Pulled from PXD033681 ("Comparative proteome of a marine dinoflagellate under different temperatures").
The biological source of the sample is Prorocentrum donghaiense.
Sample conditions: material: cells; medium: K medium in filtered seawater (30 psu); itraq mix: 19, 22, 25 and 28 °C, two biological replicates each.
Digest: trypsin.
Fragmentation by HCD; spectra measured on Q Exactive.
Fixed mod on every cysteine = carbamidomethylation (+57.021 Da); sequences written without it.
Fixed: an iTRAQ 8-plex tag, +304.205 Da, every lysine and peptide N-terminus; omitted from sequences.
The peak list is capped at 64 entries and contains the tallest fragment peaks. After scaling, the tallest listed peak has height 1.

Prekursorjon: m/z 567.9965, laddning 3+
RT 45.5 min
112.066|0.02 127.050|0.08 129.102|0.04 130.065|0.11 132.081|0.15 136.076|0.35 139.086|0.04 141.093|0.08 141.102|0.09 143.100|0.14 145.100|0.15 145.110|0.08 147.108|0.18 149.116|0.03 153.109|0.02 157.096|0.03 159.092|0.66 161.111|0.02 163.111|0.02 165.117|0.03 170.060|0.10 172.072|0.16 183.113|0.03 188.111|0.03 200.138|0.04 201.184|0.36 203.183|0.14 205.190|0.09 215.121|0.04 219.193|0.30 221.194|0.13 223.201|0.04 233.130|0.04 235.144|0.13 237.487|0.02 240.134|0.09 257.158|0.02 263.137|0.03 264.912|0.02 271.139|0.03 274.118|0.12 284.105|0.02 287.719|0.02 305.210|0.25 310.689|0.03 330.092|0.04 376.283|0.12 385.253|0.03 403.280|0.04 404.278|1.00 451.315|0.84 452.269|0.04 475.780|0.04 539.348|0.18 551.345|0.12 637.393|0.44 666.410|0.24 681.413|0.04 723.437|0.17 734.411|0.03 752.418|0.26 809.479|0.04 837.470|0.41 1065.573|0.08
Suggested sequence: VYVGNLDWK
Match confidence: 0.50
Lower-ranked matches: VYVGNIDWK (0.50)
Leucine and isoleucine cannot be told apart here.
Matched peaks, assuming the first: internal VG-CO = 129.102, immonium Y = 136.076, internal VG = 157.096, immonium W = 159.092, internal YV-CO = 235.144, internal YV = 263.137, internal VGN = 271.139, intact tag = 305.210, y2-NH3^2+ = 310.689, a1 = 376.283, b1 = 404.278, y1 = 451.315, a2 = 539.348, y2 = 637.393, b3 = 666.410, y3-H2O = 734.411, y3 = 752.418, a5 = 809.479, b5 = 837.470, b7 = 1065.573